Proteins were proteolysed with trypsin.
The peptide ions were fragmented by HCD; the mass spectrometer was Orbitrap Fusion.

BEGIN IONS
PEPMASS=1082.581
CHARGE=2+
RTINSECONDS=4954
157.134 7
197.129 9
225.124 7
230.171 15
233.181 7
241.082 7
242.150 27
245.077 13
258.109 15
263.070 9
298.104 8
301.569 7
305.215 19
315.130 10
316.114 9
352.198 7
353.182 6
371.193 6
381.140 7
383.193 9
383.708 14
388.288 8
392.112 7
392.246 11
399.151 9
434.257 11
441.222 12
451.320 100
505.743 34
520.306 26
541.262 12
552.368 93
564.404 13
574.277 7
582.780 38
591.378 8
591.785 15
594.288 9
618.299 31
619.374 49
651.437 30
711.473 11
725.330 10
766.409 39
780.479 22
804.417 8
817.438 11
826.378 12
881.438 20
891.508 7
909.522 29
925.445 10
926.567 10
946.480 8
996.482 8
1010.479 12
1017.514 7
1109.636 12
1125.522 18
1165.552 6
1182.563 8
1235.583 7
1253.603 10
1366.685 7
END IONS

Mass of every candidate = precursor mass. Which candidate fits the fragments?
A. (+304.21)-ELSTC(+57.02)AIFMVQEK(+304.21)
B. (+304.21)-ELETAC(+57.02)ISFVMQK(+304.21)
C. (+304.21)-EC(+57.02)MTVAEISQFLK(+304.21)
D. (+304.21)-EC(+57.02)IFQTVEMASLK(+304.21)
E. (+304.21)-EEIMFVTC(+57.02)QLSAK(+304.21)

C

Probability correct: 90%
Annotation: 305.215 [whole tag]; 434.257 [b1]; 451.320 [y1]; 564.404 [y2]; 594.288 [b2]; 711.473 [y3]; 725.330 [b3]; 826.378 [b4]; 925.445 [b5]; 926.567 [y5]; 996.482 [b6]; 1125.522 [b7]